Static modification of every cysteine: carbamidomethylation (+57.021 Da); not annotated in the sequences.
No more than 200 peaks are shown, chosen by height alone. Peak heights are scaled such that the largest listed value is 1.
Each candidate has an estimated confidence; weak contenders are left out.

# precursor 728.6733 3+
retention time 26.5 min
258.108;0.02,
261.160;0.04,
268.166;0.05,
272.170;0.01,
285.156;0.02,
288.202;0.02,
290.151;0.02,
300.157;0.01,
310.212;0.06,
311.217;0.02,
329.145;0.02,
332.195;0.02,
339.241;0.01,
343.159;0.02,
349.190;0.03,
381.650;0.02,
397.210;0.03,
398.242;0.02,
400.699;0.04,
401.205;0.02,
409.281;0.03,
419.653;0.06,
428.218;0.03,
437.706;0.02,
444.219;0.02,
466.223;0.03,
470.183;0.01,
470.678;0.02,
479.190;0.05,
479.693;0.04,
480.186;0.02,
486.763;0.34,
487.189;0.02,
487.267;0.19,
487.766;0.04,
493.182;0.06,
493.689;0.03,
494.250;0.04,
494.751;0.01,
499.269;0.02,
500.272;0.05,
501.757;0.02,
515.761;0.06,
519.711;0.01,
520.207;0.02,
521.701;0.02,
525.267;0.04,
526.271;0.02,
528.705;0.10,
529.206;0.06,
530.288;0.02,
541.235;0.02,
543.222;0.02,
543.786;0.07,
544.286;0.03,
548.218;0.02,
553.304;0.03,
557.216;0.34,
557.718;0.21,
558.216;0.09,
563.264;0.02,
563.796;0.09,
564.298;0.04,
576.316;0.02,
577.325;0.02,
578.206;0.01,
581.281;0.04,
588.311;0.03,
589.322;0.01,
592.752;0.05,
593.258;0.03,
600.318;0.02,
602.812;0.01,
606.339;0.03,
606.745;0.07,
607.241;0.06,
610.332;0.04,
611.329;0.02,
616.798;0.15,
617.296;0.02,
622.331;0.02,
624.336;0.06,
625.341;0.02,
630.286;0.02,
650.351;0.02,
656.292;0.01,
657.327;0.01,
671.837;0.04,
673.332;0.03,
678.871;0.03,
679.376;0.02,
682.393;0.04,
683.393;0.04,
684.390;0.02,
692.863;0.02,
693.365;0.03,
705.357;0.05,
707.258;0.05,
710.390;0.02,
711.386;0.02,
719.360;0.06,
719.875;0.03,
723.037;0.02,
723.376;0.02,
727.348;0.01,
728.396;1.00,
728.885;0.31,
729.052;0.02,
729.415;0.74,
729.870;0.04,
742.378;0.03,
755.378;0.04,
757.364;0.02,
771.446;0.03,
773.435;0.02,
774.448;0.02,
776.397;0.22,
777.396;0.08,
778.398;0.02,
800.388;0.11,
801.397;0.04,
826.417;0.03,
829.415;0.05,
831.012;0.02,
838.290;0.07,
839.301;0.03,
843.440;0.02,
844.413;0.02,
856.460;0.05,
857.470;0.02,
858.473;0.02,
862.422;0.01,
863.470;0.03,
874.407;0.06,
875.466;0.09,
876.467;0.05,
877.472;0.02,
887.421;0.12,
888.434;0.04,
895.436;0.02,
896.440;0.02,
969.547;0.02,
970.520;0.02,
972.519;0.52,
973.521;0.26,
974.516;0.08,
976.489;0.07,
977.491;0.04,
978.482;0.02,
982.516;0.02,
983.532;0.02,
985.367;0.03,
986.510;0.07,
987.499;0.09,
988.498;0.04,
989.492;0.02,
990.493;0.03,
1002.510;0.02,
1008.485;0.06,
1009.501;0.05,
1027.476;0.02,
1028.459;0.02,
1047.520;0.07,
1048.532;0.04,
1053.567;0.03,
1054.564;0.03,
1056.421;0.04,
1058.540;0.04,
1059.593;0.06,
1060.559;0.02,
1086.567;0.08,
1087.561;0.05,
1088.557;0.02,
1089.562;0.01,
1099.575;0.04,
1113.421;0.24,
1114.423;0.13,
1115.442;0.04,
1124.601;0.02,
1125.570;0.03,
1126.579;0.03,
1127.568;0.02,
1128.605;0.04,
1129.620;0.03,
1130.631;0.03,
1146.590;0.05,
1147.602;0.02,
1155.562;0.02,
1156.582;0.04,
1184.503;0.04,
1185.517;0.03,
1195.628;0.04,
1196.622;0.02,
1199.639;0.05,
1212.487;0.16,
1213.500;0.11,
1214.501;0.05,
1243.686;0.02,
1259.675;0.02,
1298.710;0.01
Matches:
* GMDHHEMFAGVPVAEQVMAK, probability 99%
Modified residues: none | Monoisotopic mass: 2182.9962 Da | Bond coverage: 12 of 19 | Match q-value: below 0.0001 | Protein: Pyridine nucleotide-disulphide oxidoreductase (MXAN_3962, Q1D5D1) | Residues: 130-149 | Order taken from the database: G1-H5, Q16-V17, M18-K20
Explained peaks: 258.108 internal EQ, 268.166 internal PVA, 300.157 internal VAE, 329.145 internal AEQ, 349.190 y(3), 397.210 internal PVAE, 419.653 b(7) 2+, 486.763 y(9) 2+, 487.267 y(9) 2+ isotope, 487.766 y(9) 2+ 2nd isotope, 493.182 b(8) 2+, 493.689 b(8) 2+ isotope, 525.267 internal PVAEQ, 526.271 internal PVAEQ isotope, 528.705 b(9) 2+, 529.206 b(9) 2+ isotope, 548.218 b(10)-H2O 2+, 557.216 b(10) 2+, 557.718 b(10) 2+ isotope, 558.216 b(10) 2+ 2nd isotope, 576.316 y(5), 578.206 b(5), 600.318 y(12) 2+, 606.745 b(11) 2+, 624.336 internal PVAEQV, 625.341 internal PVAEQV isotope, 705.357 y(6), 707.258 b(6), 776.397 y(7), 777.396 y(7) isotope, 778.398 y(7) 2nd isotope, 838.290 b(7), 875.466 y(8), 876.467 y(8) isotope, 877.472 y(8) 2nd isotope, 972.519 y(9), 973.521 y(9) isotope, 974.516 y(9) 2nd isotope, 985.367 b(8), 1053.567 y(10)-H2O, 1054.564 y(10)-H2O isotope, 1113.421 b(10), 1114.423 b(10) isotope, 1128.605 y(11), 1184.503 a(11), 1185.517 a(11) isotope, 1199.639 y(12), 1212.487 b(11), 1213.500 b(11) isotope, 1214.501 b(11) 2nd isotope

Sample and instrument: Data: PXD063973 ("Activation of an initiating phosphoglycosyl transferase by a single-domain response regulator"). The analysed material came from Myxococcus xanthus DK 1622. Protease used: trypsin. Tandem mass spectra were obtained on Orbitrap Exploris 480 by means of HCD fragmentation.